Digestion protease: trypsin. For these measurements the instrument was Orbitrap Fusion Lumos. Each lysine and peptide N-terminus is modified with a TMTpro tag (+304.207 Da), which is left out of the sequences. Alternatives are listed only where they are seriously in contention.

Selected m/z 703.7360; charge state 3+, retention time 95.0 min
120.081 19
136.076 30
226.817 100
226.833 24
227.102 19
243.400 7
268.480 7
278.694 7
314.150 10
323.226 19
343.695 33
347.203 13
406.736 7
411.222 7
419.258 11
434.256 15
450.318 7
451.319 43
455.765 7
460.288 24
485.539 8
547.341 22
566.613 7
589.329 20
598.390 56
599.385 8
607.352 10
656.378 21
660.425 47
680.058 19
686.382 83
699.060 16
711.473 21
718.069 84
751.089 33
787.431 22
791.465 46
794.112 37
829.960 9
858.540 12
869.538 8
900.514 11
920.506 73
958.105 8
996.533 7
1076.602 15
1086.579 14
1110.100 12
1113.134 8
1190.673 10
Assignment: EILMEPSFFLFK (confidence 99%)
Mods: only the fixed ones
Chemical formula: C90[13C]14H159N15[15N]4O24S
Theoretical neutral mass: 2108.1877 Da
Bond coverage: 9 of 11
Order not shown by the fragments: P6-F8
Fragment matches:
mz,ion
120.08,Imm-F
434.26,b1
451.32,y1
547.34,b2
598.39,y2
660.43,b3
711.47,y3
791.47,b4
829.96,y11-NH3 2+
858.54,y4
920.51,b5
1086.58,b7-H2O